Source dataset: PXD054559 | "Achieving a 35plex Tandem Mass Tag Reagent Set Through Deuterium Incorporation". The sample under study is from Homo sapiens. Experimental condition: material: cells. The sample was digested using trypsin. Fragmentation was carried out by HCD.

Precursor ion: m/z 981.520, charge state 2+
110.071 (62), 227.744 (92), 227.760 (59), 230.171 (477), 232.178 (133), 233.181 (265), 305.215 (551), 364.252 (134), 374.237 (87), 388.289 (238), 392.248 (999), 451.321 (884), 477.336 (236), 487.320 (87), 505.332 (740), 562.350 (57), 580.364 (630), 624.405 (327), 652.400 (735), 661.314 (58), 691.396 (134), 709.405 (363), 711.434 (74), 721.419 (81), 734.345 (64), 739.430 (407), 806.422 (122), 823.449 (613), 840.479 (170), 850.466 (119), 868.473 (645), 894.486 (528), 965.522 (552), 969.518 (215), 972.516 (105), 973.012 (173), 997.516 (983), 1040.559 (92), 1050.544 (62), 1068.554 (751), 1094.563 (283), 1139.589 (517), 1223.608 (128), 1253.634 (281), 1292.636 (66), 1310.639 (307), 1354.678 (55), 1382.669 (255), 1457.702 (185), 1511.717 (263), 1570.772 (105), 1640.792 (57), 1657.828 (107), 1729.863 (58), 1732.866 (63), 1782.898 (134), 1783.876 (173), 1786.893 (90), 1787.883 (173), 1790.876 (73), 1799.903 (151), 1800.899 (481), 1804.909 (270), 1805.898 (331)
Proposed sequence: [+304.2071]-SLFSEEAANEEK[+304.2071]
Confidence in the match: 0.99
Lower-ranked matches: -
Elemental formula: C73[13C]14H138N16[15N]4O30
Theoretical neutral mass: 1961.0239 Da
Backbone bonds with an ion: 11 of 11
Protein's organism: Homo sapiens
Measured neutral mass: 1961.025 Da
Ion assignments: 305.215 = intact tag, 364.252 = a(1), 392.248 = b(1), 451.321 = y(1), 477.336 = a(2), 487.320 = b(2)-H2O, 505.332 = b(2), 562.350 = y(2)-H2O, 580.364 = y(2), 624.405 = a(3), 652.400 = b(3), 691.396 = y(3)-H2O, 709.405 = y(3), 711.434 = a(4), 721.419 = b(4)-H2O, 739.430 = b(4), 806.422 = y(4)-NH3, 823.449 = y(4), 840.479 = a(5), 850.466 = b(5)-H2O, 868.473 = b(5), 894.486 = y(5), 965.522 = y(6), 969.518 = a(6), 972.516 = precursor-H2O 2+, 973.012 = precursor-NH3 2+, 997.516 = b(6), 1040.559 = a(7), 1050.544 = b(7)-H2O, 1068.554 = b(7), 1094.563 = y(7), 1139.589 = b(8), 1223.608 = y(8), 1253.634 = b(9), 1292.636 = y(9)-H2O, 1310.639 = y(9), 1354.678 = a(10), 1382.669 = b(10), 1457.702 = y(10), 1511.717 = b(11)